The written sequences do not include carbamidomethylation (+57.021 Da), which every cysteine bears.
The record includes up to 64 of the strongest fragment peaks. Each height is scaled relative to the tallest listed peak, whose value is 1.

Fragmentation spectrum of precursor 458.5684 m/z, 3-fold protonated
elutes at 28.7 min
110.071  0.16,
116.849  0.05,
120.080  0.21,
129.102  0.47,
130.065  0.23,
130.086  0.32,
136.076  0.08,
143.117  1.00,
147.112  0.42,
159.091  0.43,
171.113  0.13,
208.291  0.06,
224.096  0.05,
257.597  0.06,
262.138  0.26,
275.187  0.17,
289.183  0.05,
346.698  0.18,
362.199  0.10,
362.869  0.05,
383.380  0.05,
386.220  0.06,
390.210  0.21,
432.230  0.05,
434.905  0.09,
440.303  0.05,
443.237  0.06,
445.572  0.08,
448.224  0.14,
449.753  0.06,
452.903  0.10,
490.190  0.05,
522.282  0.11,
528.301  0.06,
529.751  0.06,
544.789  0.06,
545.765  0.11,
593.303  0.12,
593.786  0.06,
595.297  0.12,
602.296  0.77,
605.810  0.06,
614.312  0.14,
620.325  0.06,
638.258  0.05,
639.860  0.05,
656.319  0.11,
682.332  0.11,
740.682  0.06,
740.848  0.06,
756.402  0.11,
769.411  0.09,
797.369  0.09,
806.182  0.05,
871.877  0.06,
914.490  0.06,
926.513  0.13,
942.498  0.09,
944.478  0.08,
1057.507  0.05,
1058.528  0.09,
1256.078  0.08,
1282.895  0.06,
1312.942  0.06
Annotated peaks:
147.112  y1
262.138  y2
448.224  y3
595.297  y4
682.332  y5
545.765  y8 2+
602.296  y9 2+
171.113  b2
440.303  b4
289.183  b5 2+
346.698  b6 2+
390.210  b7 2+
129.102  y1-H2O
130.086  y1-NH3
593.303  y9-H2O 2+
593.786  y9-NH3 2+
143.117  a2
452.903  prec-NH3 3+
522.282  int. IRHD
110.071  imm H
120.080  imm F
159.091  imm W
Proposed sequence: GIIRHDSFWDK
Confidence in the match: 99%
Modified residues: none; Calculated monoisotopic mass: 1372.6888 Da; Explained intensity: 63%; Bond coverage: 9 of 10; Protein: Long-chain-fatty-acid--CoA ligase 5 (ACSL5, Q9ULC5); Organism: Homo sapiens; Precursor neutral mass: 1372.683 Da; Residues the ladder does not order: G1-I2

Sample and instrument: The analysed material came from Homo sapiens. Protease used: trypsin. Dissociation method: HCD.